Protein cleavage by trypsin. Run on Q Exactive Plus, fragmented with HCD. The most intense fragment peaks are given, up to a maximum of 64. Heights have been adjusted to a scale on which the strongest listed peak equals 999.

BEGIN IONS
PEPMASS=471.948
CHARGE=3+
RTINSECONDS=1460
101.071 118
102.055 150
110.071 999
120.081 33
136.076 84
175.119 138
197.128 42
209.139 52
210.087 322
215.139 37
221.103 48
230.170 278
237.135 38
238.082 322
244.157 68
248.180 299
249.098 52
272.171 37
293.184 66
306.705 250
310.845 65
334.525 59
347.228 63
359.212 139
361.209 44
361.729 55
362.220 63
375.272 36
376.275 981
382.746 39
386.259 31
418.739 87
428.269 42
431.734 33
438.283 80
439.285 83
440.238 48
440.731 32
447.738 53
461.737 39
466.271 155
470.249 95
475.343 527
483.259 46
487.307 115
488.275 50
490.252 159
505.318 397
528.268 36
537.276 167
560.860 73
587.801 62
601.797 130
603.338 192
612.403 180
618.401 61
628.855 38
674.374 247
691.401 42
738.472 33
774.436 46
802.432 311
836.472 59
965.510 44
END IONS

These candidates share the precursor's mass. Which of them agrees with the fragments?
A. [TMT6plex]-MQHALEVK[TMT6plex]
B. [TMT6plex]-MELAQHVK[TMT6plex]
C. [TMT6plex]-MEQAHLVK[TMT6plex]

B = [TMT6plex]-MELAQHVK[TMT6plex]. b and y ions matched to peaks: 4 for A, 10 for B and 5 for C.

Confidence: high, 99%
Annotation: 376.275 y1, 475.343 y2, 612.403 y3, 306.705 y3++, 361.209 b1, 490.252 b2, 603.338 b3, 674.374 b4, 802.432 b5, 470.249 b6++, 362.220 y4-NH3++, 461.737 b6-NH3++, 774.436 a5, 466.271 precursor-NH3+++, 209.139 int. HV-CO, 237.135 int. HV, 101.071 imm. Q, 102.055 imm. E, 110.071 imm. H, 230.170 cleaved tag